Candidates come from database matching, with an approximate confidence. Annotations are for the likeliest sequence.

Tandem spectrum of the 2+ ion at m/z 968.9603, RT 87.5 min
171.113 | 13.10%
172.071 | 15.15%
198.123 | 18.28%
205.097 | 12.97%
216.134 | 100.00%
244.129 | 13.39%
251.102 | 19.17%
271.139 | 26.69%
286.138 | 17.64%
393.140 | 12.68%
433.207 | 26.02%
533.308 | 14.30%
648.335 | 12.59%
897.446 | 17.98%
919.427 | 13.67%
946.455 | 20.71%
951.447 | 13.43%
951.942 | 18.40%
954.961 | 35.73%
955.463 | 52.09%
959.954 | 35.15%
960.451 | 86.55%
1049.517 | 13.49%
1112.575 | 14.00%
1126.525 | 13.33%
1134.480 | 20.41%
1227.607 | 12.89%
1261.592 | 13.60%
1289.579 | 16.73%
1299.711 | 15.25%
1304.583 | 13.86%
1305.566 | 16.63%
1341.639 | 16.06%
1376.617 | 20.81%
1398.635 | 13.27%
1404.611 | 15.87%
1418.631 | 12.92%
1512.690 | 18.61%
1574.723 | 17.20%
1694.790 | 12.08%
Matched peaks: none
Putative IDs: unidentified
Neutral mass: 1935.906 Da

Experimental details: The study's record names Alteromonas macleodii and Ruegeria pomeroyi DSS-3. Sample details: strain: DSS-3; material: cells; medium: glucose + acetate. Cleavage enzyme: trypsin. Measured on Orbitrap Fusion.